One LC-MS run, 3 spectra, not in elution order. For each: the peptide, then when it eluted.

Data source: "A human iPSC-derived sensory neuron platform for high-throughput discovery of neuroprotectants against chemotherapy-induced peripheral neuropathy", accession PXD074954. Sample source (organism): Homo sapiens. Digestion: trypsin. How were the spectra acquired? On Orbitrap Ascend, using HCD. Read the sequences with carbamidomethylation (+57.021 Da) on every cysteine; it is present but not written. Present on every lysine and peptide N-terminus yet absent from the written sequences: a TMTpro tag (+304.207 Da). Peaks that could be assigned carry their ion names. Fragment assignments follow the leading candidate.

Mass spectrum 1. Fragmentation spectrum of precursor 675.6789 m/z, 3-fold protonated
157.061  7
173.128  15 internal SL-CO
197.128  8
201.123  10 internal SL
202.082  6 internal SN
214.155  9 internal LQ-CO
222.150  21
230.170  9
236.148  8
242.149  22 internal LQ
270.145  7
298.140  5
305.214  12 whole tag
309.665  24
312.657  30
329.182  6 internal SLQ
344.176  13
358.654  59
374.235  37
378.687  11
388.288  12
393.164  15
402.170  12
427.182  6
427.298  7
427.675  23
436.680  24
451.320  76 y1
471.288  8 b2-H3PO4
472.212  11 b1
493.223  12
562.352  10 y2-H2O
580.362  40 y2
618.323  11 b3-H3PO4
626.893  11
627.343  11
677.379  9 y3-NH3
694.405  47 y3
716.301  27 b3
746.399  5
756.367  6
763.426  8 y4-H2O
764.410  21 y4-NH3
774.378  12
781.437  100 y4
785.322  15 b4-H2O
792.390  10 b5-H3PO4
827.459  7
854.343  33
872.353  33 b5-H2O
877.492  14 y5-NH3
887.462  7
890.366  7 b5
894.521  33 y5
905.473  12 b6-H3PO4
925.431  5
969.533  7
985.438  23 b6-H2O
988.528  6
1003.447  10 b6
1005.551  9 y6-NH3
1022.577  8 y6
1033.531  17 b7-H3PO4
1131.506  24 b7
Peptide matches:
#1 S[+79.9663]PM[+15.9949]SSLQISNEK (99%)
Eluted at 44.1 min

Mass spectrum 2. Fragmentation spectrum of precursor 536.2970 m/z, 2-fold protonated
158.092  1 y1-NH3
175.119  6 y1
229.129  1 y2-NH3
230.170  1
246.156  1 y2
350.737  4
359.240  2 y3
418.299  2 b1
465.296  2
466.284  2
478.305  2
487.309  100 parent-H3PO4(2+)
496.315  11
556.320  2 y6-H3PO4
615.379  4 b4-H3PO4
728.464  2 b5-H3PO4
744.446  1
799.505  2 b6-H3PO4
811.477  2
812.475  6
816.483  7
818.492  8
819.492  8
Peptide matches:
#1 LGGT[+79.9663]LAR (99%)
Eluted at 44.1 min

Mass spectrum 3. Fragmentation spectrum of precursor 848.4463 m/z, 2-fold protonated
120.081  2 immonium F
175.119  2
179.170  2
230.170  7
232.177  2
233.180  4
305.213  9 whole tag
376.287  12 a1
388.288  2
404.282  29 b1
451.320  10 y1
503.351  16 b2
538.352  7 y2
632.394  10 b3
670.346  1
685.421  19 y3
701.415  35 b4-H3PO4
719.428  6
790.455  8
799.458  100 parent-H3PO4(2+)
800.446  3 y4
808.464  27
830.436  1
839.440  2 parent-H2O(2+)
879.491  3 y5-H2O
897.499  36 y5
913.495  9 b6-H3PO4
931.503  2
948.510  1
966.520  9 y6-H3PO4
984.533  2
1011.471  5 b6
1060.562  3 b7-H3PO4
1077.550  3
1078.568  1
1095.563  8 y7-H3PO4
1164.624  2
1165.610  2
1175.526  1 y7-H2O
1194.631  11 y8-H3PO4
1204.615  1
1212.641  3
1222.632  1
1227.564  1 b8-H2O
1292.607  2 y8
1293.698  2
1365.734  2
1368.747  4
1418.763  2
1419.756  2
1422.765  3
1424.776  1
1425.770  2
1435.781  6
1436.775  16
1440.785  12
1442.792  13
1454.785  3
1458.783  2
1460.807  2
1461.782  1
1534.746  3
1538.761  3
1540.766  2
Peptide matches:
#1 VVES[+79.9663]PDFSK (99%)
Eluted at 48.8 min